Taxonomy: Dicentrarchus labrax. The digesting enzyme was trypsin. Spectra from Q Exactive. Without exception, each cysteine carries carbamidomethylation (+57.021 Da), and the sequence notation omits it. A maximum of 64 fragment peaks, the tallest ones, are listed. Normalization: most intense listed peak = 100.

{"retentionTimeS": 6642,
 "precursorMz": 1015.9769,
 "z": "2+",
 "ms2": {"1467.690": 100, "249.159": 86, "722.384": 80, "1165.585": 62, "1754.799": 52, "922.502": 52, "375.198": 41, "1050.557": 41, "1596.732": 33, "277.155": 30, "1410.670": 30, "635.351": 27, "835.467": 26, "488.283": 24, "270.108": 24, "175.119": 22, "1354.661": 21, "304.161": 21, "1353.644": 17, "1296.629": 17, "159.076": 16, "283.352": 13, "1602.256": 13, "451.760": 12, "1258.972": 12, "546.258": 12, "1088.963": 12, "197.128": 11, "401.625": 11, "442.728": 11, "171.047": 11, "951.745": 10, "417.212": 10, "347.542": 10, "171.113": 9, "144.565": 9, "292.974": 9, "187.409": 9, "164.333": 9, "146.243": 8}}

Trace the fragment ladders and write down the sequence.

For the precursor at m/z 1015.9769 in charge state 2+, the neutral mass is 2029.939 Da.

Starting from water plus a proton (19.018), the y series reads from the C-terminus:
y1 175.119: +156.101 = R
y2 304.161: +129.042 = E
y3 375.198: +71.037 = A
y4 488.283: +113.085 = L/I
y5 635.351: +147.068 = F
y6 722.384: +87.033 = S
y7 835.467: +113.083 = L/I
y8 922.502: +87.035 = S
y9 1050.557: +128.055 = Q
y10 1165.585: +115.028 = D
y11 1296.629: +131.044 = M
y12 1353.644: +57.015 = G
y13 1410.670: +57.026 = G
y14 1467.690: +57.020 = G
y15 1596.732: +129.042 = E
y17 1754.799: +158.067 = a gap consistent with A + S, or G + T
From the end of the y ladder to the whole peptide (MH+): 276.15 = a gap consistent with L/I + Y

Partial sequence: (276.15 Da)(158.067 Da)EGGGMDQSLSFLAER. Each L may be isoleucine.

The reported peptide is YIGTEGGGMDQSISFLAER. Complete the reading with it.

276.15 = YI (calculated 276.147)
158.067 = GT (calculated 158.069)
The peptide's calculated mass is 2029.942 Da.

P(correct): 99%
What each peak is: 1467.690 y14 | 249.159 a2 | 722.384 y6 | 1165.585 y10 | 1754.799 y17 | 922.502 y8 | 375.198 y3 | 1050.557 y9 | 1596.732 y15 | 277.155 b2 | 1410.670 y13 | 635.351 y5 | 835.467 y7 | 488.283 y4 | 175.119 y1 | 304.161 y2 | 1353.644 y12 | 1296.629 y11 | 159.076 GT internal | 546.258 b5-H2O | 417.212 b4-H2O | 171.113 IG internal